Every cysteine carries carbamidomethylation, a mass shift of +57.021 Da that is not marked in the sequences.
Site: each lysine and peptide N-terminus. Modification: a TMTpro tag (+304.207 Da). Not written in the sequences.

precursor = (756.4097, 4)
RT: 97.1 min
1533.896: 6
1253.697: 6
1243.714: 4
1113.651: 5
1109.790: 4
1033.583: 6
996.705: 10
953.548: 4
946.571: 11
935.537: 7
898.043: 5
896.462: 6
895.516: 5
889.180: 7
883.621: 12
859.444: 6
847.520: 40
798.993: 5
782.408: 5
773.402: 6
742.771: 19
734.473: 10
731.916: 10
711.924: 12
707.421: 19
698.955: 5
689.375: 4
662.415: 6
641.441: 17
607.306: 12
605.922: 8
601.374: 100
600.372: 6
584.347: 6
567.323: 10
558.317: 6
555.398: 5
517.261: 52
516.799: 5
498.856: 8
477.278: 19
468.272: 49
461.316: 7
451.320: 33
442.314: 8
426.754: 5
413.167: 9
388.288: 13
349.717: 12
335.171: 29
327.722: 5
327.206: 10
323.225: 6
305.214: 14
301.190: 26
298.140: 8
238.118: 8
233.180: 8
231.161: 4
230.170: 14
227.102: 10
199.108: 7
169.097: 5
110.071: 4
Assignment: RAS[+79.9663]PPGT[+79.9663]PTPEADATLLKK (medium); or RAS[+79.9663]PPGTPT[+79.9663]PEADATLLKK (very low)
Localization is not certain.
Observed mass: 3021.610 Da
What each peak is (top candidate): 601.374 is b3-H3PO4, 517.261 is b7-H3PO4²⁺, 847.520 is y10²⁺, 451.320 is y1, 301.190 is b3-H3PO4²⁺, 641.441 is y6²⁺, 305.214 is whole tag, 349.717 is b4-H3PO4²⁺, 883.621 is y2, 946.571 is y12²⁺, 227.102 is internal PE, 996.705 is y3, 731.916 is precursor-H3PO4⁴⁺, 734.473 is y8²⁺, 413.167 is internal PEAD, 442.314 is y2²⁺, 498.856 is y3²⁺, 605.922 is y5²⁺, 298.140 is internal PEA, 199.108 is internal PT, 461.316 is b1, 426.754 is b6-H3PO4²⁺, 1113.651 is y16-H3PO4²⁺, 898.043 is y11²⁺, 555.398 is y4²⁺, 698.955 is y7²⁺, 798.993 is y9²⁺, 1109.790 is y4, 231.161 is b1²⁺

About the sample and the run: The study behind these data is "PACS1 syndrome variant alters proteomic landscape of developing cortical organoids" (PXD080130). This one is from Homo sapiens. Digestion of the proteins employed trypsin. Tandem mass spectra were obtained on Orbitrap Fusion Lumos by means of HCD fragmentation.